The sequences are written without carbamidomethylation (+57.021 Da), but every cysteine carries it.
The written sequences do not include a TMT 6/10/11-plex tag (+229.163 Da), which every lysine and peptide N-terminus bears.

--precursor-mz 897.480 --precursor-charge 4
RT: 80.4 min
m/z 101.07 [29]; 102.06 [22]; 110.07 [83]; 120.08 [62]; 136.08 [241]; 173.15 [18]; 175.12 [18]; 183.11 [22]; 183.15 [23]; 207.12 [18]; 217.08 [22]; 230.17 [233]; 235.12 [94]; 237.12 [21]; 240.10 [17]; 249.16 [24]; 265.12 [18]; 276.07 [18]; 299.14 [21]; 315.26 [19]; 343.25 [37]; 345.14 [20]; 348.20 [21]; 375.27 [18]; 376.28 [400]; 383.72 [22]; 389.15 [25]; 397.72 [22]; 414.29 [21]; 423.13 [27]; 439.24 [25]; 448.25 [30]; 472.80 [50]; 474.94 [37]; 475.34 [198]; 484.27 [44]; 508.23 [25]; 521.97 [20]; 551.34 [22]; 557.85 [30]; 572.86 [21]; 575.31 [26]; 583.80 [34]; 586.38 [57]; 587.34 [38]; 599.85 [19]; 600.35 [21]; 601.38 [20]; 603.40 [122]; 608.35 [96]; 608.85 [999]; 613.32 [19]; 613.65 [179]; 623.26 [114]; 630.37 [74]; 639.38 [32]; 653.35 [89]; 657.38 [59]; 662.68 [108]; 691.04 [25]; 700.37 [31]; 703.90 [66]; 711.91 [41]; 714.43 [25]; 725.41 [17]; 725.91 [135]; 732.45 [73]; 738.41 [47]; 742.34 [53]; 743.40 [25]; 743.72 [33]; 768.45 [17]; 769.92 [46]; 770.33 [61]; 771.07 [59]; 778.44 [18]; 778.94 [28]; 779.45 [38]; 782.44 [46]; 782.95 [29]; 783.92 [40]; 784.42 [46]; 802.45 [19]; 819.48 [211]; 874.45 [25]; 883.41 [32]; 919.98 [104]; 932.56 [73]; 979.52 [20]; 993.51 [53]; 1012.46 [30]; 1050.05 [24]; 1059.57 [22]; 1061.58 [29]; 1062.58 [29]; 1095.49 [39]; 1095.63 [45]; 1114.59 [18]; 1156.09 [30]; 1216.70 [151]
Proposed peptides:
1. LATDKNDPHLCDFIETYYLSEQVK [confident, 99%]
Calculated monoisotopic mass: 3585.8634 Da
Explained intensity: 74%
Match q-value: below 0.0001
Protein's organism: Mus musculus
Order taken from the database: T3-D4, K5-N6, T16-Y17
Fragment matches:
  101.07 imm Q
  102.06 imm E
  110.07 imm H
  120.08 imm F
  136.08 imm Y
  207.12 PH-28 internal
  217.08 TD internal
  230.17 cleaved tag
  235.12 PH internal
  237.12 TY-28 internal
  265.12 TY internal
  276.07 CD internal
  315.26 a1
  343.25 b1
  345.14 SEQ internal
  348.20 PHL internal
  376.28 y1
  389.15 LCD internal
  414.29 b2
  423.13 CDF internal
  475.34 y2
  484.27 b9(3+)
  508.23 PHLC internal
  521.97 b10(3+)
  551.34 b6(2+)
  575.31 b11(3+)
  586.38 y3-17
  587.34 DKN internal
  599.85 b7-18(2+)
  600.35 b7-18(2+)+i
  603.40 y3
  608.85 b7(2+)
  613.65 b12(3+)
  623.26 PHLCD internal
  630.37 b4
  657.38 b8(2+)
  662.68 b13(3+)
  700.37 b14(3+)
  725.91 b9(2+)
  732.45 y4
  770.33 PHLCDF internal
  802.45 y5-17
  819.48 y5
  919.98 b12(2+)
  932.56 y6
  993.51 b13(2+)
  1050.05 b14(2+)
  1095.63 y7
  1114.59 b15(2+)
  1156.09 b16-18(2+)
  1216.70 b7

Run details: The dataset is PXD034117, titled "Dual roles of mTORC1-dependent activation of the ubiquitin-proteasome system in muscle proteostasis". Biological source: Mus musculus. Experimental condition: material: skeletal muscle. Peptides were generated by digestion with trypsin. Mass spectrometer used: Q Exactive HF.